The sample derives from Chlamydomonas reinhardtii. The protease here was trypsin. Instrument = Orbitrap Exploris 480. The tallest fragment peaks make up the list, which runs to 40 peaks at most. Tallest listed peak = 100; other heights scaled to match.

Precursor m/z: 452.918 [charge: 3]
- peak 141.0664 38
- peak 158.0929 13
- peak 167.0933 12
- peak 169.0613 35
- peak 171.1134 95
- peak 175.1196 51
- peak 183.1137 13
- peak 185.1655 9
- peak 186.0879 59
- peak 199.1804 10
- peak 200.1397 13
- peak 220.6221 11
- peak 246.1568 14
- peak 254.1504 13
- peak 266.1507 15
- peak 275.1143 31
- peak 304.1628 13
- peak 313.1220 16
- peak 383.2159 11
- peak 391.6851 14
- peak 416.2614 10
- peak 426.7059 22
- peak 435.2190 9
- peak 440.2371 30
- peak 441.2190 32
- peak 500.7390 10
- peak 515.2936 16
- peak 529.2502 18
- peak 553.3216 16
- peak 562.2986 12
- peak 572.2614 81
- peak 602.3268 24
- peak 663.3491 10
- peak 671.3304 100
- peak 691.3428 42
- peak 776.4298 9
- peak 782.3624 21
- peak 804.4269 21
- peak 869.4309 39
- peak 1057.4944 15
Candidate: YRELELIH[+57.0215]AR
P(correct): 90%
Also possible: none found
Modified residues: carbamidomethylation on H8; Monoisotopic mass: 1355.7310 Da; Intensity explained: 23%; Bonds covered: 6 of 9; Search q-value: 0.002; Precursor neutral mass: 1355.732 Da; Residues the ladder does not order: Y1-L4
Matched peaks:
m/z 158.0929: y1-17
m/z 175.1196: y1
m/z 220.6221: y3(2+)
m/z 246.1568: y2
m/z 440.2371: y3
m/z 553.3216: y4
m/z 562.2986: b4
m/z 663.3491: a5
m/z 691.3428: b5
m/z 776.4298: a6
m/z 804.4269: b6